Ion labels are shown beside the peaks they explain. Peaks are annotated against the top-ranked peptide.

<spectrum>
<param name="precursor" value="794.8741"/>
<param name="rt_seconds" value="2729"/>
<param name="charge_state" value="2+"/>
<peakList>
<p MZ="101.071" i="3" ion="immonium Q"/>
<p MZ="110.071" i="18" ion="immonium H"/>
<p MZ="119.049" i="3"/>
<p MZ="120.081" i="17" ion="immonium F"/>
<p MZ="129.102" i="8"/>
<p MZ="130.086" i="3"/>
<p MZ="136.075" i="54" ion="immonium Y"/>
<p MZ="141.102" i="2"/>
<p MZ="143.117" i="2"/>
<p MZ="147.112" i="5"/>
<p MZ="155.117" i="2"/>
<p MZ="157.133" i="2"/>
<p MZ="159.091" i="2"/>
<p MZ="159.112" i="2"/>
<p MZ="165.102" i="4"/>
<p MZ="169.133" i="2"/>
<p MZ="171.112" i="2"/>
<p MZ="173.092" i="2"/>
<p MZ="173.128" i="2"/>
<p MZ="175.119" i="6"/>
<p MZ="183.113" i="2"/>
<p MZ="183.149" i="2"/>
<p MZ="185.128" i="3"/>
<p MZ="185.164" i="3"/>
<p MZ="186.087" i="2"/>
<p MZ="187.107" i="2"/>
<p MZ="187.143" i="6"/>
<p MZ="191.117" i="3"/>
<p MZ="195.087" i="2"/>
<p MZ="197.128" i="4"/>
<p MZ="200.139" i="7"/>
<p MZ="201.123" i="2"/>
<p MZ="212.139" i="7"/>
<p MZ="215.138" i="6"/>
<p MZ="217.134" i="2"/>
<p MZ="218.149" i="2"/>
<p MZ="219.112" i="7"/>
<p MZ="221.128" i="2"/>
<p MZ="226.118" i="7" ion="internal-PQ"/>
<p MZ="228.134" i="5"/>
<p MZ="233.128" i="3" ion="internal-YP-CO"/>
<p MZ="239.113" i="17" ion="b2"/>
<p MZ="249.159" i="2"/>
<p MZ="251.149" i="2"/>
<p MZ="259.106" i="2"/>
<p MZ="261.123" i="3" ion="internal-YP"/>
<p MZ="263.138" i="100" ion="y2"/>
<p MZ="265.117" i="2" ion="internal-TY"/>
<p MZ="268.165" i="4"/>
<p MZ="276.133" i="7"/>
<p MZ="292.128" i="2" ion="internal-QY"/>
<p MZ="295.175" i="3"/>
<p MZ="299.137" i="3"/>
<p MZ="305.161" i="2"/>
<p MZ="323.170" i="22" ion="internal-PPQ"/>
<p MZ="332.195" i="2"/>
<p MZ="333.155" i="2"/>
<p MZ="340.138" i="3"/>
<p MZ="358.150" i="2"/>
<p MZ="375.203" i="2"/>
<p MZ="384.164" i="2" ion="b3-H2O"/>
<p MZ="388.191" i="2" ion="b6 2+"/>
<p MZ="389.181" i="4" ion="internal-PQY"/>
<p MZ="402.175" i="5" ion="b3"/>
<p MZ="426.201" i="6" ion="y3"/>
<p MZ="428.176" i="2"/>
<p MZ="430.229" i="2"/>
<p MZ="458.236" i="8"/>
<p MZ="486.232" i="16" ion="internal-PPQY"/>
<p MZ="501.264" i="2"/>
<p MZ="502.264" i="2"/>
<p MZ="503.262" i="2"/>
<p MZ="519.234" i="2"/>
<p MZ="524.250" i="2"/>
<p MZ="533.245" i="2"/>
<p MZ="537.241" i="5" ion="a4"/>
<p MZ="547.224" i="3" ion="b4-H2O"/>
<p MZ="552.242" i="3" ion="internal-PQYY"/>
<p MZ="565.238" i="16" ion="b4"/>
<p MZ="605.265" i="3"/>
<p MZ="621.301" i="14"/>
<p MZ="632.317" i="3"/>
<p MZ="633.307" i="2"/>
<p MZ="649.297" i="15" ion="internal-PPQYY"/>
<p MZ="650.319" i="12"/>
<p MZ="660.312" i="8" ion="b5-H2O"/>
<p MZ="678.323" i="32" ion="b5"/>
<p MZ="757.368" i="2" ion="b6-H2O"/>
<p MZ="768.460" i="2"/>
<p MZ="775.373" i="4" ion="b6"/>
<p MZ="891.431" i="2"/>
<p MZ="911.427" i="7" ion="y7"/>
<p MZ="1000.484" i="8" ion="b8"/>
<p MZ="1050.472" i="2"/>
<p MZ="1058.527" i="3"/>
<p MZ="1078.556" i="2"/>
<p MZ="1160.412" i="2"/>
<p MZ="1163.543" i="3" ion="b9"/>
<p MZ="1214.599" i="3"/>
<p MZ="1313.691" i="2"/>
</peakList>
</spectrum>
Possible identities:
  HTYYIPPQYYPF (high)
Chemical formula: C81H101N15O19
Calculated monoisotopic mass: 1587.7398 Da
Mass error: -3.9 ppm
Matched intensity: 64%
Bonds covered: 8 of 11
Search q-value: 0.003
Source protein: Uncharacterized protein (PCOR1329_LOCUS73624, A0ABN9X5G5)
Location: 121-132
Observed mass: 1587.734 Da
Specificity: one end was not made by the enzyme
Order taken from the database: H1-T2, P7-Q8, P11-F12

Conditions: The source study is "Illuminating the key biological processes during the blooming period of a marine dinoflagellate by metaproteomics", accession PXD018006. The sample was taken from Prorocentrum donghaiense. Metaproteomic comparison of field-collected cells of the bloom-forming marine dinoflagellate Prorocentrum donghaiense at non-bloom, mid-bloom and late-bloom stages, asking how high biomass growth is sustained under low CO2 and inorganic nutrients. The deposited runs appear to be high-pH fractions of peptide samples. Recorded for this sample: material: cells (field phytoplankton); setting: coastal sea, dinoflagellate bloom area; extract: tryptic peptides, high-pH reversed-phase fraction. Protein cleavage by trypsin. Spectra from Q Exactive HF, fragmentation method HCD.